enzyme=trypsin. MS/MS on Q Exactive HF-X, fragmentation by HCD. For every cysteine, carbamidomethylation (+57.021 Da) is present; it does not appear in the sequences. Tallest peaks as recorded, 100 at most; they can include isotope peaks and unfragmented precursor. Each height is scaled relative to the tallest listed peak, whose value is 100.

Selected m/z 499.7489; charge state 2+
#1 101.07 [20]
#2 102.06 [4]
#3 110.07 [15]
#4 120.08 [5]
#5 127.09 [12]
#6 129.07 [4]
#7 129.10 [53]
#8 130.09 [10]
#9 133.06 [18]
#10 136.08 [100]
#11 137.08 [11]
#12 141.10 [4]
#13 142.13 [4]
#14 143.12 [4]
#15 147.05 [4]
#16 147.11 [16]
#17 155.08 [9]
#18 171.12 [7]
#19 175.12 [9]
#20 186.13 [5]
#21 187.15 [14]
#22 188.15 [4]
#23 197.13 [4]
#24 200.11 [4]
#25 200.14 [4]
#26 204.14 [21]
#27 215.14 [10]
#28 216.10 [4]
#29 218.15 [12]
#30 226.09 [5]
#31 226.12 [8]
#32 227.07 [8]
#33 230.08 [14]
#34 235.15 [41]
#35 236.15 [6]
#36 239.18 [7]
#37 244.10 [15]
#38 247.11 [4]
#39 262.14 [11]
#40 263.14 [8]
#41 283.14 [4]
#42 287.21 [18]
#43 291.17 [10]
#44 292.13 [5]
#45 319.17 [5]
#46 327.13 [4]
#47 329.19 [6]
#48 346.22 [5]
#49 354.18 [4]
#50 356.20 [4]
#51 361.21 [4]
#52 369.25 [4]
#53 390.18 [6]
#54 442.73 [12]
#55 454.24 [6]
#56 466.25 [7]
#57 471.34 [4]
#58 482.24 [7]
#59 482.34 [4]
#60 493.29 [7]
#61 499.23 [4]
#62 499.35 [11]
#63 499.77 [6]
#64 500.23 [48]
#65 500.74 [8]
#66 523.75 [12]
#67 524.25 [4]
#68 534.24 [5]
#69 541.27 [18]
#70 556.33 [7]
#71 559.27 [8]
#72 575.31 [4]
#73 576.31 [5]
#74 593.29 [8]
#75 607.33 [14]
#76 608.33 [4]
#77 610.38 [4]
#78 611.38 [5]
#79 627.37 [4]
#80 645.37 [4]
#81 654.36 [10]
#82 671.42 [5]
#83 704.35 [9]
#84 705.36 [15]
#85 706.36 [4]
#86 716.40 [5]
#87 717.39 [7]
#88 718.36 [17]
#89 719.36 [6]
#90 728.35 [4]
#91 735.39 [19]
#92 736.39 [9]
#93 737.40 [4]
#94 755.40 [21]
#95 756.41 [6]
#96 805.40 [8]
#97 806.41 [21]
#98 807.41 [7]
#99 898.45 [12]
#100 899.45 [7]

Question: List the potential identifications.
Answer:
1. DQTLSYSGK	confident

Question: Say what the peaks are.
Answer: 101.07 is immonium Q | 129.10 is y1-H2O | 130.09 is y1-NH3 | 136.08 is immonium Y | 137.08 is immonium Y isotope | 147.11 is y1 | 186.13 is y2-H2O | 204.14 is y2 | 216.10 is a2 | 226.09 is b2-H2O | 227.07 is b2-NH3 | 244.10 is b2 | 291.17 is y3 | 319.17 is y6-NH3++ | 327.13 is b3-H2O | 454.24 is y4 | 541.27 is y5 | 654.36 is y6 | 755.40 is y7 | 756.41 is y7 isotope
Probably mixed in: GPQAANVVKD, 2+, precursor 499.78. Ions: 155.08 is b2 | 262.14 is y2 | 283.14 is b3 | 354.18 is b4 | 361.21 is y3 | 645.37 is y6 | 716.40 is y7 | 737.40 is b8